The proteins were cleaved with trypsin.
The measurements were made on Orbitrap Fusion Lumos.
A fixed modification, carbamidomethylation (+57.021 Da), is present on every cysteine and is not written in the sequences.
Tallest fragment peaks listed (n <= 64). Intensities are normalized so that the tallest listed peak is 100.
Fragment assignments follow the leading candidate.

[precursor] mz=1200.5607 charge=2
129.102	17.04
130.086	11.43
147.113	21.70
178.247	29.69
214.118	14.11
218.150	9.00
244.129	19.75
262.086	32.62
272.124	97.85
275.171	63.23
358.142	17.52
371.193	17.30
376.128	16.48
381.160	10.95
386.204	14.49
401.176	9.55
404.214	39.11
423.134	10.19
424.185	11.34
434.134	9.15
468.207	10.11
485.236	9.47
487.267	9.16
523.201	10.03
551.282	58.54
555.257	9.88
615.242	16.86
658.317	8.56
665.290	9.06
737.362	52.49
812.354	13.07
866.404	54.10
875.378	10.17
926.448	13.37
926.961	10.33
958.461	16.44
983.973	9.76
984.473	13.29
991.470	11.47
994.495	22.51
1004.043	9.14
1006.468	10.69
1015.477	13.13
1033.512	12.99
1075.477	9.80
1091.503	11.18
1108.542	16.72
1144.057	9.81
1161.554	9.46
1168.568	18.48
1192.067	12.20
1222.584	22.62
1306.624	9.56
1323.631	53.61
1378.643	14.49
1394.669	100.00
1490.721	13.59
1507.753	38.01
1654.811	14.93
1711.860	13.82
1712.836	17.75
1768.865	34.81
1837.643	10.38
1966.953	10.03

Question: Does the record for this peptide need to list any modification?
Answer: Yes, oxidation on M6.

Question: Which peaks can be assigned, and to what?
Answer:
| m/z | ion |
|---|---|
| 147.11 | y1 |
| 218.15 | y2 |
| 275.17 | y3 |
| 404.21 | y4 |
| 551.28 | y5 |
| 737.36 | y6 |
| 866.40 | y7 |
| 994.50 | y8 |
| 1108.54 | y9 |
| 1222.58 | y10 |
| 1323.63 | y11 |
| 1394.67 | y12 |
| 1507.75 | y13 |
| 1654.81 | y14 |
| 1768.87 | y16 |
| 958.46 | y17^2+ |
| 1015.48 | y18^2+ |
| 272.12 | b3 |
| 371.19 | b4 |
| 485.24 | b5 |
| 1006.47 | b10 |
| 129.10 | y1-H2O |
| 130.09 | y1-NH3 |
| 386.20 | y4-H2O |
| 1490.72 | y13-NH3 |
| 926.45 | y17-CH4SO^2+ |
| 468.21 | b5-NH3 |
| 615.24 | b6-NH3 |
| 875.38 | b9-H2O |
| 244.13 | a3 |
| 1168.57 | p-CH4SO^2+ |
| 214.12 | internal-VN |
| 262.09 | internal-NM[Oxidation] |
| 376.13 | internal-NM[Oxidation]GG |
| 401.18 | internal-ATNN |

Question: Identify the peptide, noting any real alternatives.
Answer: DGVVNM[Oxidation]GGFIATNNKEWFEGAK
Chance of being right: 99%

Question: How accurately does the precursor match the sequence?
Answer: Calculation gives m/z 1200.5681, hence an error of -6.1 ppm.

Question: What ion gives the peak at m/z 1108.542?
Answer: m/z 1108.542, ion y9, the last 9 residues (NKEWFEGAK), charge 1+.

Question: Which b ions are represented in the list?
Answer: b3, b4, b5 and b10.

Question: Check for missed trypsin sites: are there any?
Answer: After K15; 1 in total.